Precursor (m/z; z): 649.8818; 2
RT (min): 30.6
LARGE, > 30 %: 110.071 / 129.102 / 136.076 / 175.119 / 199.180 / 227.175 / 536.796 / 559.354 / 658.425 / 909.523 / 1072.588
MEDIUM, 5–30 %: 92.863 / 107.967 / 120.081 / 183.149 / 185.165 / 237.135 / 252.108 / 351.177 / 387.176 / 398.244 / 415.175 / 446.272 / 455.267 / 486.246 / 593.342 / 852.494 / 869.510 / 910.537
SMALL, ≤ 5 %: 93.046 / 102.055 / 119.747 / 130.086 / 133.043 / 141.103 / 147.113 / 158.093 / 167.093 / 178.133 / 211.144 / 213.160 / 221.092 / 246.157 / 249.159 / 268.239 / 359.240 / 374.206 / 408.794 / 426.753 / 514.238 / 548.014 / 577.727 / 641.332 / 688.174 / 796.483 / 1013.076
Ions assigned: y1 +R = 175.119, y2 +A = 246.157, y3 +L = 359.240, y4 +S = 446.272, y5 +I = 559.354, y6 +V = 658.425, y7++ +H = 398.244, y8 +G = 852.494, y8++ = 426.753, y9 +G = 909.523, y9++ = 455.267, y10 +Y = 1072.588, y10++ = 536.796, y11++ +I = 593.342, b2 +II = 227.175, b6 = 641.332, y1-NH3 = 158.093, a2 = 199.180, int(VI-CO) = 185.165, int(VI) = 213.160, int(YG) = 221.092, int(HV) = 237.135, int(GGH) = 252.108, int(GGHV) = 351.177, imm(H) = 110.071, imm(Y) = 136.076
Candidates, best first:
  IIYGGHVISLAR	0.99
Modified residues: none | Elemental formula: C60H99N17O15 | Precursor mass error: -1.2 ppm | Share of listed intensity explained: 73% | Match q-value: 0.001

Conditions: Sample details: organism: bioreactor microbial community (Methylocystis, Pseudoxanthomonas, Meiothermus); treatment: methane with selenate as electron acceptor. Protease for the digest: trypsin. Measured on Q Exactive Plus (HCD).